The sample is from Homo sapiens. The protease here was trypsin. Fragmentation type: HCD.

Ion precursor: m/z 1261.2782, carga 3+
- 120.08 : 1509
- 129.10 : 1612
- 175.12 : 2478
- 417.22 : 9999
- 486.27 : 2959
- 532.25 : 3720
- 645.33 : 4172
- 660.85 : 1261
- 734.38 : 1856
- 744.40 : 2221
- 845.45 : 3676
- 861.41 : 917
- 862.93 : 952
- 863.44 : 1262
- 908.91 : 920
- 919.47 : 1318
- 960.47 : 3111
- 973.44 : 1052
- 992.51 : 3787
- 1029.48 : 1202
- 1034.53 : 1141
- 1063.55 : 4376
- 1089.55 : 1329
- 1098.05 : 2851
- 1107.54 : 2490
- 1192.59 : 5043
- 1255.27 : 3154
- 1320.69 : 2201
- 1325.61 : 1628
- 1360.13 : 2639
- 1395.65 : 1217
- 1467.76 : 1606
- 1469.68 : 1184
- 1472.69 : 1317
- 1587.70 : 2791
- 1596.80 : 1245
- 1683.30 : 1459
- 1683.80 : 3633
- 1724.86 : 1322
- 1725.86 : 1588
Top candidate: RTVEGGSSSVFSMFDQTQIQEFKEAFTVIDQNR, 0.99
Elemental formula: C164H253N45O56S | Theoretical neutral mass: 3780.8054 Da | Precursor error: +2.0 ppm | Backbone bonds with an ion: 22 of 32 | From protein: Myosin regulatory light chain 11 (MYL11, Q96A32)
Identified fragments: 120.08 imm F, 175.12 y1, 417.22 y3, 486.27 b4, 532.25 y4, 645.33 y5, 660.85 y11^2, 734.38 y12^2, 744.40 y6, 845.45 y7, 861.41 b9, 862.93 y14^2, 863.44 y14^2+i, 908.91 b17^2, 919.47 y15^2, 960.47 b10, 992.51 y8, 1029.48 b19^2, 1063.55 y9, 1098.05 y18^2, 1107.54 b11, 1192.59 y10, 1255.27 precursor-H2O^3, 1320.69 y11, 1325.61 b13, 1360.13 b24^2, 1395.65 b25^2, 1467.76 y12, 1472.69 b14, 1587.70 b15, 1596.80 y13, 1683.30 b30^2, 1683.80 b30^2+i, 1724.86 y14, 1725.86 y14+i